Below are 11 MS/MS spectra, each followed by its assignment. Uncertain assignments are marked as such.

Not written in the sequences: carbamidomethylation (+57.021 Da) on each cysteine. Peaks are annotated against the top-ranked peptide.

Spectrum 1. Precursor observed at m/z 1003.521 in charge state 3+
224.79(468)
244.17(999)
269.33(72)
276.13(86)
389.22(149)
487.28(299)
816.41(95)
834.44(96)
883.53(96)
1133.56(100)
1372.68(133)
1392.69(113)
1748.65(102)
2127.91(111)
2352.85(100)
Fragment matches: y2 (244.17) | y5 (487.28) | y13 (1392.69) | b4 (389.22) | b9 (834.44) | b12 (1133.56) | b9-H2O (816.41) | b15-H2O (1372.68) | internal GFA (276.13)
First choice: IGFAVTGTSPSDVASLIDSNTEFVIGSVPK
P(correct): 60%

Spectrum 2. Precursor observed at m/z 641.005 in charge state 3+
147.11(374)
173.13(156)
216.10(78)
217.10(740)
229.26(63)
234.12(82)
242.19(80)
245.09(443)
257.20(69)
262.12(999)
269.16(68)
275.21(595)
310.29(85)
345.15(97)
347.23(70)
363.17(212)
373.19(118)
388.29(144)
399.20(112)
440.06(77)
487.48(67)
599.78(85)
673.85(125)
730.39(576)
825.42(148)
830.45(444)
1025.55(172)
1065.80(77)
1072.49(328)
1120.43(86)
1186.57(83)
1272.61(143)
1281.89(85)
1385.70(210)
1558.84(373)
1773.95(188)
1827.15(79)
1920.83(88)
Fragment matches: y1 (147.11) | y2 (275.21) | y3 (388.29) | y11^2 (673.85) | y12^2 (730.39) | y13 (1558.84) | y14^2 (830.45) | y15 (1773.95) | b2 (262.12) | b3 (363.17) | y2-H2O (257.20) | b2-NH3 (245.09) | b3-H2O (345.15) | b11-H2O (1272.61) | a2 (234.12) | internal NT (216.10) | internal IK (242.19) | internal TDR (373.19)
First choice: FNTVLTDRDDLNEIKK
P(correct): 99%

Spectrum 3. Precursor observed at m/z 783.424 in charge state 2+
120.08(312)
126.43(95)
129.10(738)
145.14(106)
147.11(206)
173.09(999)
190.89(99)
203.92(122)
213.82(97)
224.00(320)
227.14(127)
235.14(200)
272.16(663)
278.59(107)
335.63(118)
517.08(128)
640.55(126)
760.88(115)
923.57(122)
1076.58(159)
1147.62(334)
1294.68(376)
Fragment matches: y1 (147.11) | y8 (1076.58) | y9 (1147.62) | y10 (1294.68) | b2 (173.09) | b3 (272.16) | y1-H2O (129.10) | imm F (120.08)
First choice: TAVFAYYITKFNK
P(correct): 90%

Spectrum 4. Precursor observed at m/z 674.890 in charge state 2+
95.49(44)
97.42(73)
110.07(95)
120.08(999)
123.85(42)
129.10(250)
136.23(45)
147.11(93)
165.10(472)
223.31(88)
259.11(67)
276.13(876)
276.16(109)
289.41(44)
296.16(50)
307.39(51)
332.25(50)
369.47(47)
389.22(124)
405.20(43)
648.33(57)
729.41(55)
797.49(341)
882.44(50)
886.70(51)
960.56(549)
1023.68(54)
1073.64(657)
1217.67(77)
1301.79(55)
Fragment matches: y1 (147.11) | y7 (797.49) | y8 (960.56) | y9 (1073.64) | b2 (276.13) | b3 (389.22) | y1-H2O (129.10) | b2-NH3 (259.11) | imm F (120.08)
First choice: FQLYGNLRPIK
P(correct): 90%

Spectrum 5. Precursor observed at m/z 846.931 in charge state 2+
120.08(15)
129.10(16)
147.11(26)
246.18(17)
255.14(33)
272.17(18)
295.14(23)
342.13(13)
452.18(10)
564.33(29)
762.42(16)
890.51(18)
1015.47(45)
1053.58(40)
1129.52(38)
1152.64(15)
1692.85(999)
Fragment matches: y1 (147.11) | y2 (246.18) | y8 (762.42) | y9 (890.51) | y10 (1053.58) | y11 (1152.64) | y1-H2O (129.10) | b5-H2O (452.18)
First choice: AGPEDAVYKAAGSVMVK
P(correct): 90%

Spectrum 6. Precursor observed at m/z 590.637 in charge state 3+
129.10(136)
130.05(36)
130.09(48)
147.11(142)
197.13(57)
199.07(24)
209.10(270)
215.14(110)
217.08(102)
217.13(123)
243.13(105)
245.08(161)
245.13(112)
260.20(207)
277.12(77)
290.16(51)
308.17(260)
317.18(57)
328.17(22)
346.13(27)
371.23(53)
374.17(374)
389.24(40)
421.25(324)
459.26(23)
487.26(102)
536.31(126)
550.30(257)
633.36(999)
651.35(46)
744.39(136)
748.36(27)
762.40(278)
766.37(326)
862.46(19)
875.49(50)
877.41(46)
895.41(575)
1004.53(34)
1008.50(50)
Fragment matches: y1 (147.11) | y2 (260.20) | y3 (389.24) | y4 (536.31) | y5 (633.36) | y5^2 (317.18) | y6 (762.40) | y7 (875.49) | y8 (1004.53) | b2 (209.10) | b3 (308.17) | b4 (421.25) | b5 (550.30) | b6 (651.35) | b7 (766.37) | b8 (895.41) | b9 (1008.50) | y1-H2O (129.10) | y1-NH3 (130.09) | y3-H2O (371.23) | y6-H2O (744.39) | b3-H2O (290.16) | b7-H2O (748.36) | b8-H2O (877.41) | internal TD-H2O (199.07) | internal IE-CO (215.14) | internal TD (217.08) | internal PF-CO (217.13) | internal IE (243.13) | internal DE (245.08) | internal PF (245.13) | internal FE (277.12) | internal ETD (346.13) | internal EPF (374.17) | internal LEPF (487.26)
First choice: HAVIETDELEPFEIK
P(correct): 99%

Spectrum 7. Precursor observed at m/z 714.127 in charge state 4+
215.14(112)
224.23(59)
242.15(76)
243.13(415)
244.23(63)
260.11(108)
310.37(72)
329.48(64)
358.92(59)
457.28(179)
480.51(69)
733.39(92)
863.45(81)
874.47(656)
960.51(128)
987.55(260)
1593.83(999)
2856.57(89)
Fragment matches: y5 (457.28) | y13^2 (733.39) | y15 (1593.83) | b8 (874.47) | b9 (987.55) | internal LT (215.14) | internal GAL (242.15) | internal AMG (260.11)
First choice: KLPESATFLAAMGALTDYMEKKPAAAK
P(correct): 60%

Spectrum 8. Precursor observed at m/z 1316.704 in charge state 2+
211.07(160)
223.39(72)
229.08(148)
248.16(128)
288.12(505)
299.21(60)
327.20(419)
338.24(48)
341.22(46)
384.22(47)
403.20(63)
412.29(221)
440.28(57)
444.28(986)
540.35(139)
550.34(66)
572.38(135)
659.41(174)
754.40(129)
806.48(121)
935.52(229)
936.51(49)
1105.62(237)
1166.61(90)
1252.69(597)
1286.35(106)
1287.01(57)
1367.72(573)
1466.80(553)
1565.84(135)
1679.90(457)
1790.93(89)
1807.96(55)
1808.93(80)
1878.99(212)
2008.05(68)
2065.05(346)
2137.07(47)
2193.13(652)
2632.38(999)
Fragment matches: y2 (248.16) | y4 (444.28) | y5 (572.38) | y6 (659.41) | y7 (806.48) | y8 (935.52) | y10 (1105.62) | y11 (1252.69) | y12 (1367.72) | y13 (1466.80) | y14 (1565.84) | y15 (1679.90) | y16 (1807.96) | y17 (1878.99) | y18 (2008.05) | y19 (2065.05) | y21 (2193.13) | b4 (327.20) | b5 (440.28) | b9 (754.40) | b13 (1166.61) | y16-NH3 (1790.93) | b7-H2O (550.34) | b19-H2O (1808.93) | a4 (299.21) | a5 (412.29) | precursor (2632.38) | internal LGIG (341.22)
First choice: GVLGIGAGEAQNVVDFGIEFSKPVTK
P(correct): 99%

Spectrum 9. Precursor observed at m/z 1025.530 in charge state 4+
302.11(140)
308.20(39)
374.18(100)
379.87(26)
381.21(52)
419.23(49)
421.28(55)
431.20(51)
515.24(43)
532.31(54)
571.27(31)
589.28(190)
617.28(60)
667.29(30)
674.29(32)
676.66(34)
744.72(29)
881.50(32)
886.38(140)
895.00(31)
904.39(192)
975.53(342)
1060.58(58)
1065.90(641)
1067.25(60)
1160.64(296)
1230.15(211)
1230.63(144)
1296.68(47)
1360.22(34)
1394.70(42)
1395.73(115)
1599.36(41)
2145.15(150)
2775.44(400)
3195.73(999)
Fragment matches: y10 (975.53) | y12 (1160.64) | y21 (2145.15) | y24^2 (1230.15) | y27 (2775.44) | y31 (3195.73) | y31^3 (1065.90) | b3 (374.18) | b4 (431.20) | b5 (617.28) | b6 (674.29) | b8 (904.39) | b8-H2O (886.38) | b25-H2O^2 (1360.22) | a5 (589.28) | internal PPL (308.20) | internal PPLL (421.28)
First choice: MELGWGTEPPLLGQMNTVVVEVTRVSDGKPVANAFASAK
P(correct): 90%

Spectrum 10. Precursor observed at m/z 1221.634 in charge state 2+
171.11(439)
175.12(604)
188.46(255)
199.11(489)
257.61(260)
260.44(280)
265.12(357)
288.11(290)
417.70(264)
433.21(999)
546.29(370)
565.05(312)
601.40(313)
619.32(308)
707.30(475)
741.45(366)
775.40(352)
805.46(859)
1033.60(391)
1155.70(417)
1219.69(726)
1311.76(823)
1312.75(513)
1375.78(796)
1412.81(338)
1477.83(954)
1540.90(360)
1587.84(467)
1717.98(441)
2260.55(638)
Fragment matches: y1 (175.12) | y5 (601.40) | y7 (805.46) | y9 (1033.60) | y11 (1219.69) | y13 (1375.78) | y16 (1717.98) | y13-CH4SO (1311.76) | y14-CH4SO (1412.81) | y15-NH3 (1587.84) | b6-H2O (707.30) | a2 (265.12) | internal PTSF (433.21) | internal PTSFI (546.29)
First choice: EYPTSFIQTGVSVIDGM(ox)LTLVR
P(correct): 90%

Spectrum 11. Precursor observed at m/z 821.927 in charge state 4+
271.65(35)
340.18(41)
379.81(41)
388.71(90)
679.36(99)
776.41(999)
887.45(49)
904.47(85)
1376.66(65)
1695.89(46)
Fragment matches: y5 (679.36) | y5^2 (340.18) | y6 (776.41) | y6^2 (388.71) | y7 (904.47) | b12 (1376.66) | y7-NH3 (887.45)
First choice: MNTALVHFALDYLTEKGYTLVQPPYMIR
P(correct): 60%

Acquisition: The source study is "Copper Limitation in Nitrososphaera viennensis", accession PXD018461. The biological material was derived from Nitrososphaera viennensis EN76. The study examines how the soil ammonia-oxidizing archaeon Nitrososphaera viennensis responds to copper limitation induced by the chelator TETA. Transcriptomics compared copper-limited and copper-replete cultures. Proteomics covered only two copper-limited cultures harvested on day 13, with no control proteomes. The peptides come from proteins digested with trypsin. Note that the instrument was Q Exactive Plus. Multiply charged fragments may be listed at their singly charged m/z, since the data were charge-deconvoluted.